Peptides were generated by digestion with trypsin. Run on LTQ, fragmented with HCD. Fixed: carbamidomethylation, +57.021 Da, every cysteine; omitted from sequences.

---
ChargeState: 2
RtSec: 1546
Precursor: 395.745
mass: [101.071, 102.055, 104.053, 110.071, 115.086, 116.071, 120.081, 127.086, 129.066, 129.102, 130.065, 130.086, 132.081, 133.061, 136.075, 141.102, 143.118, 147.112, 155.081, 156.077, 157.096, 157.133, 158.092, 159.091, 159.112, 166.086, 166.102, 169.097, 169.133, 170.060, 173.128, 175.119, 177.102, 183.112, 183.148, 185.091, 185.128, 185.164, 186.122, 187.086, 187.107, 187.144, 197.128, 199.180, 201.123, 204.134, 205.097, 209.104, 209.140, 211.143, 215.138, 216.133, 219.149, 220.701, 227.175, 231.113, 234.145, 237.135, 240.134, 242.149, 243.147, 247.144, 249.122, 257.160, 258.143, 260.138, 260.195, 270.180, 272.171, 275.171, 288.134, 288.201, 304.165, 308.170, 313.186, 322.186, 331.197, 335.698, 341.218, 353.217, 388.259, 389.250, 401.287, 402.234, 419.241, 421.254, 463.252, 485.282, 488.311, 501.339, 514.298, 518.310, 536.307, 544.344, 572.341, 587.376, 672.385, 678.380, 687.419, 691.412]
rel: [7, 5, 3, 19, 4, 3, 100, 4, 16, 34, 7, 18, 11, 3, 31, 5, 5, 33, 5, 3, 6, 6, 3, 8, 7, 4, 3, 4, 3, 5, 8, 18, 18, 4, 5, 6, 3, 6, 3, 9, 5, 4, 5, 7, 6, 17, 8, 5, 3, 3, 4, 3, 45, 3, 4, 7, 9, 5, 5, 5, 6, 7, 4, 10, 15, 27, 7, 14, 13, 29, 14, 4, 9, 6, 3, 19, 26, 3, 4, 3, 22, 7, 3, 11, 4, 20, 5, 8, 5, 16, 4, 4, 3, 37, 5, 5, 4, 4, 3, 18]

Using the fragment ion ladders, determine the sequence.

The precursor has m/z 395.745 and charge 2+, which gives a neutral mass of 789.475 Da.

y ions, from the C-terminus, starting at water plus a proton (19.018):
y1 147.112: +128.094 = K
y2 204.134: +57.022 = G
y3 275.171: +71.037 = A
y4 388.259: +113.088 = L/I
y? 544.344: +156.085 = tentatively R, or G + V, order unknown
y? 691.412: +147.068 = F
The last y ion falls 99.07 short of MH+, which corresponds to V

b series, N-terminal end first, starting from the mass of a proton (1.007):
b2 247.144: +246.137 = tentatively F + V, order unknown
b3 304.165: +57.021 = G

Given the precursor mass, the b ion at 304.165 and the y ion at 388.259 break bonds that are 99.07 apart: V

Matched peptide: VFGVLAGK. Calculated mass: 789.475 Da. The ladders do not distinguish L from I.

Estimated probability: 99%
Fragment assignments:
  147.11 y1+
  204.13 y2+
  275.17 y3+
  388.26 y4+
  544.34 y6+
  691.41 y7+
  247.14 b2+
  304.17 b3+
  129.10 y1-H2O+
  130.09 y1-NH3+
  186.12 y2-H2O+
  187.11 y2-NH3+
  257.16 y3-H2O+
  258.14 y3-NH3+
  219.15 a2+
  242.15 internal LAG
  270.18 internal GVL
  341.22 internal GVLA
  120.08 imm. F
Likely also present: ALHVPPGLAPSK/3 at m/z 396.23, with b2+ 185.13, y2+ 234.15, b3+ 322.19, y3+ 331.20, y4+ 402.23, b4+ 421.25, b5+ 518.31, y6+ 572.34, b7+ 672.39